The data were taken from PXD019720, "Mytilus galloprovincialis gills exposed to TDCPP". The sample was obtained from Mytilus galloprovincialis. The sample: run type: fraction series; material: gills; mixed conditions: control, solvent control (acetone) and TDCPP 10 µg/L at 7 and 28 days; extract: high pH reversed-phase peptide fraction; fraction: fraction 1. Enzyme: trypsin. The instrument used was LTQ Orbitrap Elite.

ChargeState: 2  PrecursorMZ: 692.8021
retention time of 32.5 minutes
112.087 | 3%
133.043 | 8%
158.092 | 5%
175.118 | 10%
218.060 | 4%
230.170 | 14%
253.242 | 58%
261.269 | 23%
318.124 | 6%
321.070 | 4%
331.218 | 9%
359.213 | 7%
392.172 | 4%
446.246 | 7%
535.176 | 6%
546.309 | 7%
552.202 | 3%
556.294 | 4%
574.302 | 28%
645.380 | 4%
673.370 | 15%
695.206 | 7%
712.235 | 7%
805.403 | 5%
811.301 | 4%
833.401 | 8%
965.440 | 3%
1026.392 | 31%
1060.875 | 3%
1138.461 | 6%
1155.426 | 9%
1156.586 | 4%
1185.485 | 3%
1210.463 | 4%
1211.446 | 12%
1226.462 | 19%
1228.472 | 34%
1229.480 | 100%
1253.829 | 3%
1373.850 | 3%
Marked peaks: 112.087 = imm(R-NH3); 133.043 = imm(C(cam)); 158.092 = y1-NH3; 175.118 = y1; 230.170 = tag ion; 318.124 = y2-NH3; 331.218 = a1; 359.213 = b1; 392.172 = y3; 446.246 = b2; 535.176 = y4-NH3; 546.309 = a3; 552.202 = y4; 556.294 = b3-H2O; 574.302 = b3; 645.380 = a4; 673.370 = b4; 695.206 = y5-NH3; 712.235 = y5; 805.403 = a5; 811.301 = y6; 833.401 = b5; 1026.392 = y8
Match: [TMT6plex]-ESQVC[Carbamidomethyl]C[Carbamidomethyl]GC[Carbamidomethyl]R - 99%
Mods: a TMT 6/10/11-plex tag on the N-terminus, carbamidomethylation on C5, carbamidomethylation on C6 and carbamidomethylation on C8
Calculated monoisotopic mass: 1383.5896 Da
Cleavages seen: 7 of 8
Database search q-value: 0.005
Precursor neutral mass: 1383.590 Da
Peptide ends: one end was not made by the enzyme
Residues the ladder does not order: G7-C8